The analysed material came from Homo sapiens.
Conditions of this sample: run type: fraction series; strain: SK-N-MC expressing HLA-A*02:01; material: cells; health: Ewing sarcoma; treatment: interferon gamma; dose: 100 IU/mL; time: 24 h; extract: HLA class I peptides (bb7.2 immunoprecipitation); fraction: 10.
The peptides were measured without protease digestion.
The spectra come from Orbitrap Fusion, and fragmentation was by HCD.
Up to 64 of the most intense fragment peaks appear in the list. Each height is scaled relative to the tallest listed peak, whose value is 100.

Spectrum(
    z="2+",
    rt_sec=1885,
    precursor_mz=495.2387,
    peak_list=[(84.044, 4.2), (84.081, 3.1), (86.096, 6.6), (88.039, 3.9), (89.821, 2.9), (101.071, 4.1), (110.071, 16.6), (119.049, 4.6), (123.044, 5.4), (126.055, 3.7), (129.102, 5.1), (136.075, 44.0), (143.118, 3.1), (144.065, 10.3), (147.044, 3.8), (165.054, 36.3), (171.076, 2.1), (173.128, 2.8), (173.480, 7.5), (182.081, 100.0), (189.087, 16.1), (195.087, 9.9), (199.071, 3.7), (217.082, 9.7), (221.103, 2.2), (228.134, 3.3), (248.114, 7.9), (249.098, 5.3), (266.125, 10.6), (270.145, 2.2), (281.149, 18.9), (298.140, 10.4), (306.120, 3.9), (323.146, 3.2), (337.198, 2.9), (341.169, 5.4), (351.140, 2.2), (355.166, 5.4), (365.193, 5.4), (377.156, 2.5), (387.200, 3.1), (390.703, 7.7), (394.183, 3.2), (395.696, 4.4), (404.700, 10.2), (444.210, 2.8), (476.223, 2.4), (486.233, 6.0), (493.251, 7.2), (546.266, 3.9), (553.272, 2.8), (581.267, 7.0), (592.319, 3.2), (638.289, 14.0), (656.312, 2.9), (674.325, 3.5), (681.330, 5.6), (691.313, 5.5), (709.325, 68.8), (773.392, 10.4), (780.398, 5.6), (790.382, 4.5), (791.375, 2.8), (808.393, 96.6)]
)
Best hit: DTVQHGAVY (0.99)
Modified residues: none
Monoisotopic mass: 988.4614 Da
Precursor error: +1.5 ppm
Cleavages seen: 7 of 8
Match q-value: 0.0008
From protein: Splicing regulator SDE2 (SDE2, Q6IQ49)
Protein positions: 60-68
Measured neutral mass: 988.463 Da
Order taken from the database: D1-T2
Peak assignments: Imm-Q-NH3 (84.044); a1 (88.039); Imm-Q (101.071); Imm-H (110.071); Imm-Y (136.075); y1 (182.081); a2 (189.087); HG internal (195.087); b2-H2O (199.071); b2 (217.082); VQ internal (228.134); QH internal (266.125); y2 (281.149); b3-H2O (298.140); QHG internal (323.146); b7(2+) (355.166); VQH internal (365.193); y7(2+) (387.200); QHGA internal (394.183); b8-H2O(2+) (395.696); b8(2+) (404.700); b4 (444.210); parent-H2O(2+) (486.233); y5 (546.266); a5 (553.272); b5 (581.267); b6 (638.289); y6 (674.325); a7 (681.330); b7-H2O (691.313); b7 (709.325); y7 (773.392); a8 (780.398); b8-H2O (790.382); b8-NH3 (791.375); b8 (808.393)